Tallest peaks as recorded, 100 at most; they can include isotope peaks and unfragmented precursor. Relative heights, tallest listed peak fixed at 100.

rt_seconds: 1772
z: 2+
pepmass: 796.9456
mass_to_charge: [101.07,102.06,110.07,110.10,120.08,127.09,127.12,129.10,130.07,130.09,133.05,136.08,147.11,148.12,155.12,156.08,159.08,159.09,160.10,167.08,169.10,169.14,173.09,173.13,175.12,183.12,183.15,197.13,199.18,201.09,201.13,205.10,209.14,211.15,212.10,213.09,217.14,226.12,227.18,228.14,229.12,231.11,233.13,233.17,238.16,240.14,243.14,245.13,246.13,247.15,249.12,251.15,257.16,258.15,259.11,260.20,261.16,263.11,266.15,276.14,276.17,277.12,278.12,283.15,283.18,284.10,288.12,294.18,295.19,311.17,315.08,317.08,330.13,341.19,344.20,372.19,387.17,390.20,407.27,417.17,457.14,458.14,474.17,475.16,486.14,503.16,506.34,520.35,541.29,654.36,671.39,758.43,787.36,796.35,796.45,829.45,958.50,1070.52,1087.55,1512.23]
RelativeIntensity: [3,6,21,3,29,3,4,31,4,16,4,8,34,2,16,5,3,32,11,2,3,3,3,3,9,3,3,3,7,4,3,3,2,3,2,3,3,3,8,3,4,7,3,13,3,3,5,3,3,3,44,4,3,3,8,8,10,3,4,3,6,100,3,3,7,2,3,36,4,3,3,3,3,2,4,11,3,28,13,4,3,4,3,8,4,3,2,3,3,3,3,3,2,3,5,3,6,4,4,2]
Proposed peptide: TFLPVDVADEVLFK
Match confidence: 90%
Competing matches: nothing close
PTMs: none; Formula: C76H117N15O22; Calculated monoisotopic mass: 1591.8498 Da; Bonds covered: 6 of 13; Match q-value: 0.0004; Source protein: Uncharacterized protein (CSKR_109270, A0A8T1MPS9); Protein positions: 901-914; Protein's organism: Clonorchis sinensis; Precursor neutral mass: 1591.877 Da
Ion assignments:
249.12 → b2
294.18 → y2
147.11 → y1
129.10 → y1-H2O
120.08 → F immonium
130.09 → y1-NH3
407.27 → y3
231.11 → b2-H2O
102.06 → E immonium
276.17 → y2-H2O
958.50 → b9
344.20 → b3-H2O
295.19 → y2 13C
148.12 → y1 13C
506.34 → y4

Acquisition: The study's record names Rattus norvegicus and Clonorchis sinensis. Proteome characterisation of adult Clonorchis sinensis liver flukes, a carcinogenic parasite, to find excretory-secretory products, tegument proteins and outer surface proteins. Three fractions were each analysed once: 6-h culture supernatant, sequentially extracted tegument, and surface-biotinylated proteins purified by streptavidin. Proteolysis: trypsin. Recorded on LTQ Orbitrap Elite.